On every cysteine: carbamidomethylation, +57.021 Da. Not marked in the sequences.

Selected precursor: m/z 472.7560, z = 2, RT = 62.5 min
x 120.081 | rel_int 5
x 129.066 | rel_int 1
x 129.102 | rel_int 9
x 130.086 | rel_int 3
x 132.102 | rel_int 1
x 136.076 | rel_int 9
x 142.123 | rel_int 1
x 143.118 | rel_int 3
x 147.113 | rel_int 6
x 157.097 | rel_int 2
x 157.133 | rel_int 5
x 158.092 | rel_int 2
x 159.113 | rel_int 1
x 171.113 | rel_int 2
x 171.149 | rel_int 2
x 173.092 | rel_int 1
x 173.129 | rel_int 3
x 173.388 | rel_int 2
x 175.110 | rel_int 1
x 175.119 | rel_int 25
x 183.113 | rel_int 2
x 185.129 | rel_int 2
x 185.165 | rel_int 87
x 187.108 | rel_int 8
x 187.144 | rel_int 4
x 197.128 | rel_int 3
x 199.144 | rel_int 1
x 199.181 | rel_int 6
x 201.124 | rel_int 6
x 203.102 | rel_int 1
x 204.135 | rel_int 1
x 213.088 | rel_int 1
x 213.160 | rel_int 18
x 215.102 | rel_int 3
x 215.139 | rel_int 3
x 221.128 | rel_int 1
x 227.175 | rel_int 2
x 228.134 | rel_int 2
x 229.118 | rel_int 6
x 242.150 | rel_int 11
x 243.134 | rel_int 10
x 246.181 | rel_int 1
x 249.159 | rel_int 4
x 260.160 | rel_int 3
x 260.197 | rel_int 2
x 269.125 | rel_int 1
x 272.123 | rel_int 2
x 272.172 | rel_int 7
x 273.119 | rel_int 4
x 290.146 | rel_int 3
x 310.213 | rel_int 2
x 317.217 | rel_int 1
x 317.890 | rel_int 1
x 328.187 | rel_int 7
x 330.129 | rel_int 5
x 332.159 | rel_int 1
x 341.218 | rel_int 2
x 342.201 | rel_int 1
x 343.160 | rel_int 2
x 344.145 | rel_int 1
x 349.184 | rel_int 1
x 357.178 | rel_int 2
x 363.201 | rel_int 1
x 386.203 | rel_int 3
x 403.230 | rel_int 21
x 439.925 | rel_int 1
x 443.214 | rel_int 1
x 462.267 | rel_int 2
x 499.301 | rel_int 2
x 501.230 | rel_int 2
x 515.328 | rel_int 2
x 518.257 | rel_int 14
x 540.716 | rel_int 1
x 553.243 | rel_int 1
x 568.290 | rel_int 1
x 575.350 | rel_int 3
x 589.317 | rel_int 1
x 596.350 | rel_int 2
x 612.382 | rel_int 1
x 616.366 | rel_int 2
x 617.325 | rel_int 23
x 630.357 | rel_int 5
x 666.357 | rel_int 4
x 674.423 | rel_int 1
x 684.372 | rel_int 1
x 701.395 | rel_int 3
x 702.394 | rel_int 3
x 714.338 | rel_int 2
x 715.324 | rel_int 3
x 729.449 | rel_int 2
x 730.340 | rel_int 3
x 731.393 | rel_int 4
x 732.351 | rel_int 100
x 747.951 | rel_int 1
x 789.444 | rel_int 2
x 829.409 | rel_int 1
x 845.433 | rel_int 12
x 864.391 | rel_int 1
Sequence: VIDVDLDR
Reliability: 50%
Alternatives: VLDVDLDR (prob. 50%)
Precursor neutral mass: 943.497 Da
Marked peaks, assuming the first:
732.351: y6
185.165: a2
175.119: y1
617.325: y5
403.230: y3
213.160: b2
518.257: y4
845.433: y7
187.108: internal DV-CO
328.187: b3
229.118: internal ID
201.124: internal ID-CO
330.129: internal DVD
273.119: y2-NH3
715.324: y6-NH3
386.203: y3-NH3
290.146: y2
215.102: internal DV
158.092: y1-NH3
501.230: y4-NH3
714.338: y6-H2O
443.214: internal IDVD
344.145: internal DLD

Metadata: Protease used: trypsin. MS2 spectra: HCD, acquired on Orbitrap Fusion.